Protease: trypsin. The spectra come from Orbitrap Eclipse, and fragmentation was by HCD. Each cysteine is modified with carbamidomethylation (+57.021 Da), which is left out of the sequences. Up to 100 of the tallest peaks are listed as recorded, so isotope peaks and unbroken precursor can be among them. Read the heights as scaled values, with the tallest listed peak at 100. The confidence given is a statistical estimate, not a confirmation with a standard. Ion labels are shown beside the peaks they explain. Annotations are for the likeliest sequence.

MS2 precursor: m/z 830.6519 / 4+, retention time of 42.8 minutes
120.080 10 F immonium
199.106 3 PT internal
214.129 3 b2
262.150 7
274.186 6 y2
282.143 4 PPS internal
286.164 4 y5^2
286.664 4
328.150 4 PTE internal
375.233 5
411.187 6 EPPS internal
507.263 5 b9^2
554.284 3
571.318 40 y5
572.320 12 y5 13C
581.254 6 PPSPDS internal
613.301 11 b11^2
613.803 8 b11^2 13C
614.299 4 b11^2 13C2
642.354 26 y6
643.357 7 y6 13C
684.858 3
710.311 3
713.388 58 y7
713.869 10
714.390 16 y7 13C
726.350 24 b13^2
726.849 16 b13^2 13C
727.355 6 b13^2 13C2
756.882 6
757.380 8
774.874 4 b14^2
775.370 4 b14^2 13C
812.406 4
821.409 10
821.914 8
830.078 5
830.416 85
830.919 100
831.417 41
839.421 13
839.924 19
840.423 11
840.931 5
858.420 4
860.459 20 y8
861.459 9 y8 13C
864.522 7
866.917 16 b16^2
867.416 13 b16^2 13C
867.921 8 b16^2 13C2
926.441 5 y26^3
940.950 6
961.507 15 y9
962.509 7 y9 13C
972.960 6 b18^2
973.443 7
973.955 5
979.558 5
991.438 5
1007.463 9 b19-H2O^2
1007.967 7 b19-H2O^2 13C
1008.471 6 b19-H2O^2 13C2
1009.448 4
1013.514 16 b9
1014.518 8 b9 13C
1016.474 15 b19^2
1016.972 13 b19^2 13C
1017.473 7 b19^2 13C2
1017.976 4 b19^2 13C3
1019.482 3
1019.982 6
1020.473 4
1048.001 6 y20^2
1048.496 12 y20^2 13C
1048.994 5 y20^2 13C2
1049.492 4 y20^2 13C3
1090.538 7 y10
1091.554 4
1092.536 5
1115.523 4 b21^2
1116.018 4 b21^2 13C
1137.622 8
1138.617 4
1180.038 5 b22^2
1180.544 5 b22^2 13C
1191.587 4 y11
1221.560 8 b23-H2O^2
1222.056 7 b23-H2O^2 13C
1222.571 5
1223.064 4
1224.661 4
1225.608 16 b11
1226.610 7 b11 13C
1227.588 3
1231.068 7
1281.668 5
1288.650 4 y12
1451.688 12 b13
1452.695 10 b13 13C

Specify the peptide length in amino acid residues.
31 residues.

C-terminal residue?
Arginine (R).

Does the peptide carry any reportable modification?
No, nothing to report.

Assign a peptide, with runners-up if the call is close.
GRPMTKNLDPDPEPPSPDSPTETFAAPAEVR
Est. probability: 99%